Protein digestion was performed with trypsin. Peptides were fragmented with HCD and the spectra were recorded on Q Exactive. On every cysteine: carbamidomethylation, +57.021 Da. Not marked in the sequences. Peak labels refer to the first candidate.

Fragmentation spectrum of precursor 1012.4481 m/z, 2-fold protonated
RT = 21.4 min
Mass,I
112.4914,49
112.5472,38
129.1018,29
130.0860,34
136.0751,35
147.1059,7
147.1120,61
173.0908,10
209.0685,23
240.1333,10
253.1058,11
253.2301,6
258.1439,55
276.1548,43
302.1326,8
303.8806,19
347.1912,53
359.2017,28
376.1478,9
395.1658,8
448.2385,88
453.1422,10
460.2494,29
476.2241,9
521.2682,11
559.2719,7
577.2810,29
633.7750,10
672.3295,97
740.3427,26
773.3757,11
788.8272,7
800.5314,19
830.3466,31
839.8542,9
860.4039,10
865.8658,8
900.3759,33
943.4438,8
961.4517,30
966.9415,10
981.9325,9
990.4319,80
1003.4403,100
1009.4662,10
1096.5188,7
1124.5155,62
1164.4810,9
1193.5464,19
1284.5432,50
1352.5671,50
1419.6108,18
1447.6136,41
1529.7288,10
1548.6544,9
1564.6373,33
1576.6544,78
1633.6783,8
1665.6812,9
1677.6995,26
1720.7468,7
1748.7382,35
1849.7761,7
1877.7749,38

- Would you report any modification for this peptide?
  No, none to report.

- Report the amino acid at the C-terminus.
  K (lysine).

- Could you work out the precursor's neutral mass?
  Neutral mass: 2022.882 Da; formula: (m/z − 1.00728) × 2.

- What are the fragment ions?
  1003.4403 = p-H2O++ | 672.3295 = b6 | 448.2385 = y4 | 1576.6544 = b13 | 1124.5155 = b10 | 147.1120 = y1 | 258.1439 = y2-H2O | 347.1912 = y3 | 1284.5432 = b11 | 1352.5671 = y11 | 276.1548 = y2 | 1447.6136 = b12 | 1877.7749 = b16 | 136.0751 = imm Y | 1748.7382 = b15 | 130.0860 = y1-NH3 | 900.3759 = y7 | 1564.6373 = y13 | 830.3466 = b14-H2O++ | 961.4517 = b9 | 577.2810 = y5 | 460.2494 = b4 | 129.1018 = y1-H2O | 359.2017 = b3 | 740.3427 = y6 | 1677.6995 = b14 | 1419.6108 = a12 | 773.3757 = b7 | 453.1422 = CYE internal | 633.7750 = b11-H2O++ | 860.4039 = b8 | 173.0908 = TA internal | 1665.6812 = y14 | 1548.6544 = a13 | 1164.4810 = y9 | 865.8658 = b15-H2O++ | 943.4438 = b9-H2O | 302.1326 = ETA internal | 788.8272 = b13++ | 559.2719 = y5-H2O | 1720.7468 = a15 | 1849.7761 = a16 | 1096.5188 = a10

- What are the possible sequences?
  1. TTRTPDTSTYCYETAEK 0.99

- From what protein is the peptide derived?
  Microtubule-associated protein 1B (MAP1B, P46821), residues 2031 to 2047.

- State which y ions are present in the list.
  y1, y2, y3, y4, y5, y6, y7, y9, y11, y13 and y14.

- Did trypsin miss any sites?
  No cut occurred after R3, so the count is 1.

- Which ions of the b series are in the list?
  b3, b4, b6, b7, b8, b9, b10, b11, b12, b13, b14, b15 and b16.